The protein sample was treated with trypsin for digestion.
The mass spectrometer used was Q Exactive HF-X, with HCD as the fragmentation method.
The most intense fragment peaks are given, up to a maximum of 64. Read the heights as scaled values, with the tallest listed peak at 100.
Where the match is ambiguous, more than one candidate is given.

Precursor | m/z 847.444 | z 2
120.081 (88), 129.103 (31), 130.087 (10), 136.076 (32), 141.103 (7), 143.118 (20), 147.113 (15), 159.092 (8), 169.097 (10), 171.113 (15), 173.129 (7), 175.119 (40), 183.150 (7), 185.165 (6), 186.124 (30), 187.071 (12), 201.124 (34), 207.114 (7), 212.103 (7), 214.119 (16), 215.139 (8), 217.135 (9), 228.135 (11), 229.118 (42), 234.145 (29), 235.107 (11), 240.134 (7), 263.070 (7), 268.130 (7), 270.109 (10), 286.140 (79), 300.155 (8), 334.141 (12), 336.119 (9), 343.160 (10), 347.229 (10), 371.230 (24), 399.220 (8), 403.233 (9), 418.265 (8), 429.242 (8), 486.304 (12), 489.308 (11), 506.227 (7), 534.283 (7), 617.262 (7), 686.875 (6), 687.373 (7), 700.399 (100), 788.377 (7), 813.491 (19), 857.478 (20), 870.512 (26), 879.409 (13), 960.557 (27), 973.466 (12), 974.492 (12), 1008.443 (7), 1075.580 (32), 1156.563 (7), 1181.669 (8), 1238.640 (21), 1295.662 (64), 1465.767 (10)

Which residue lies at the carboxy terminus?
Arginine, i.e. R.

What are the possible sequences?
VEGIGYDFIPTVLDR
Confidence: confident, 99%

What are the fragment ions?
{"y1": 175.12, "y3": 403.23, "y6": 700.40, "y7": 813.49, "y8": 960.56, "y9": 1075.58, "y10": 1238.64, "y11": 1295.66, "y13": 1465.77, "b2": 229.12, "b3": 286.14, "b4": 399.22, "b3-H2O": 268.13, "a2": 201.12, "a4": 371.23, "internal GI-CO": 143.12, "internal GI": 171.11, "internal EG": 187.07, "internal GIG": 228.14, "internal EGI": 300.16, "internal GYD": 336.12, "immonium F": 120.08, "immonium Y": 136.08}

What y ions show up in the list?
y1, y3, y6, y7, y8, y9, y10, y11 and y13.

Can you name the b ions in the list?
b2, b3 and b4.